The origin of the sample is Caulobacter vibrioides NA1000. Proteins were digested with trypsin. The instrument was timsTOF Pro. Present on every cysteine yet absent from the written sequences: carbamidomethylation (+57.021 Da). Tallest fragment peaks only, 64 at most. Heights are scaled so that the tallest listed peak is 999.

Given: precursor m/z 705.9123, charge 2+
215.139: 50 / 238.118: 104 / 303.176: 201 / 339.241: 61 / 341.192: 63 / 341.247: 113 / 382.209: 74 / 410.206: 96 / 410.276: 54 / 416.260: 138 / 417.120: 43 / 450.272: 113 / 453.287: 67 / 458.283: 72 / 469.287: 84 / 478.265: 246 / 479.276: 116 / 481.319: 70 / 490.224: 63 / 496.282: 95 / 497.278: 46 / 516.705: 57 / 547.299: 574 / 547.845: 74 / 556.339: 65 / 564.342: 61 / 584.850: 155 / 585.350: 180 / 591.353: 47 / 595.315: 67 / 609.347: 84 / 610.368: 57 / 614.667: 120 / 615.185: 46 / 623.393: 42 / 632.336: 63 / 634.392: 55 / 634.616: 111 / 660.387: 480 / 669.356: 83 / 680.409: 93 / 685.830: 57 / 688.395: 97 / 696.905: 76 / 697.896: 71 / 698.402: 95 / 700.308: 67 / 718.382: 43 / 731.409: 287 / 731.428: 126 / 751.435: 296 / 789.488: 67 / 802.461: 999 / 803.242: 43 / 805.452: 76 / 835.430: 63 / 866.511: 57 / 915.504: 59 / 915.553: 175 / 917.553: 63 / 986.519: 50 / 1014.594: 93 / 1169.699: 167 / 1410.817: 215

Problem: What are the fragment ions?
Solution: 802.461 y8; 547.299 y5; 660.387 y6; 751.435 b8; 478.265 b5-H2O; 1410.817 p; 303.176 y3; 585.350 y12²⁺ M+1; 915.553 y9; 584.850 y12²⁺; 416.260 y4; 731.428 y7; 496.282 b5; 680.409 b7; 1014.594 y10; 696.905 p-H2O²⁺; 458.283 y9²⁺; 556.339 y11²⁺; 215.139 a2; 591.353 b6-H2O

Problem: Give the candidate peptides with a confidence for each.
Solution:
  ELGPVLAALMLAGR - 99%

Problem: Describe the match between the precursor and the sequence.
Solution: Calculation gives m/z 705.9105, hence an error of +2.5 ppm.